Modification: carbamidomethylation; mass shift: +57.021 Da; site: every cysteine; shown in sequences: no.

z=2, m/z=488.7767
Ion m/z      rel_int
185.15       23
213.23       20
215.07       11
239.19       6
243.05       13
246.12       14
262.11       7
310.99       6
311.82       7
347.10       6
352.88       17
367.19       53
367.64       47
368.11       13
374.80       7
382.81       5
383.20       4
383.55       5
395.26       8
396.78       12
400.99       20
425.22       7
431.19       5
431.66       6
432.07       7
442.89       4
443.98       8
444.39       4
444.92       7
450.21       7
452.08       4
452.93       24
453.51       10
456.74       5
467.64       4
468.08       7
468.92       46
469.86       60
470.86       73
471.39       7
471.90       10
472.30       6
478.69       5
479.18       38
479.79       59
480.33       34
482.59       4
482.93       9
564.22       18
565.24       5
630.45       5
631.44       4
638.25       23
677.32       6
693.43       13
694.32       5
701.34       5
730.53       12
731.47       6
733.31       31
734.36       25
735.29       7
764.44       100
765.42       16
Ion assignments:
- 262.11: y2+
- 450.21: y4+
- 564.22: y5+
- 677.32: y6+
- 764.44: y7+
- 213.23: b2+
- 395.26: b4-H2O+
- 185.15: a2+
- 479.79: parent-H2O++
- 565.24: y5+ isotope
- 765.42: y7+ isotope
Candidate: LVSINSTSR [0.99]
Modified residues: none | Formula: C40H73N13O15 | Monoisotopic mass: 975.5349 Da | Error: +4.0 ppm | Share of listed intensity explained: 26% | Source protein: Polyadenylation and cleavage factor homolog 4 (PCFS4, Q0WPF2) | Location: 11-19 | Taxon: Arabidopsis thaliana | Neutral mass: 975.539 Da | Residues whose order the peaks leave open: L1-V2, S6-T7, S8-R9

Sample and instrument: Species of origin: Arabidopsis thaliana. Sample details: strain: Col-0; material: seedlings; time: 12 days growth; extract: Strep-Tactin affinity purification of TST-AGO1 complexes. enzyme=trypsin. Instrument and fragmentation method: Orbitrap Fusion, CID. The fragment scans are low resolution (about ±0.5 m/z).